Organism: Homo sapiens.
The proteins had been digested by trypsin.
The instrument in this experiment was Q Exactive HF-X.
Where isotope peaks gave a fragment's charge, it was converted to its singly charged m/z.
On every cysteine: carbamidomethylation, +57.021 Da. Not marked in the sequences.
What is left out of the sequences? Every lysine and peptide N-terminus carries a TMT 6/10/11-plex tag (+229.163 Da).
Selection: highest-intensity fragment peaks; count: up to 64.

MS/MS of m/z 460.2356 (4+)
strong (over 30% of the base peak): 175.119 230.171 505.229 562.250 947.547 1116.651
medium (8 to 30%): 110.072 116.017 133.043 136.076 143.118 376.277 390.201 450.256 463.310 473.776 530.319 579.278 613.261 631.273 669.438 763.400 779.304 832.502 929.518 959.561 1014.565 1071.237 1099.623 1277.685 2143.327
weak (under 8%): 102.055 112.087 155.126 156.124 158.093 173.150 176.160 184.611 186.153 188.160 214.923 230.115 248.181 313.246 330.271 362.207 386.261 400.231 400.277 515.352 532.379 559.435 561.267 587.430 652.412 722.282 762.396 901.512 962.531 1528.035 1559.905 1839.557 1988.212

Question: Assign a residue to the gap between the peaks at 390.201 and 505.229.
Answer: They sit 115.028 apart, and that matches aspartate (D) (residue mass 115.027).

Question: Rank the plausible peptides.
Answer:
  CDGCGLNYHKR (0.99)

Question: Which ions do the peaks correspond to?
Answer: 110.072 -> Imm-H; 112.087 -> Imm-R-NH3; 133.043 -> Imm-C(cam); 136.076 -> Imm-Y; 158.093 -> y1-NH3; 175.119 -> y1; 230.171 -> cleaved tag; 362.207 -> a1; 390.201 -> b1; 473.776 -> y5++; 505.229 -> b2; 515.352 -> y2-NH3; 530.319 -> y6++; 532.379 -> y2; 562.250 -> b3; 652.412 -> y3-NH3; 669.438 -> y3; 722.282 -> b4; 779.304 -> b5; 832.502 -> y4; 929.518 -> y5-NH3; 1099.623 -> y7-NH3; 1116.651 -> y7

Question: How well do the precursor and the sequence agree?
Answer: The calculated m/z is 460.2355, so the error is +0.2 ppm.

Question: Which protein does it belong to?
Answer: Serine/threonine-protein kinase D2 (PRKD2, Q9BZL6), residues 169 to 179.

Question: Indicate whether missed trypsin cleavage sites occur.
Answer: 1 (after K10).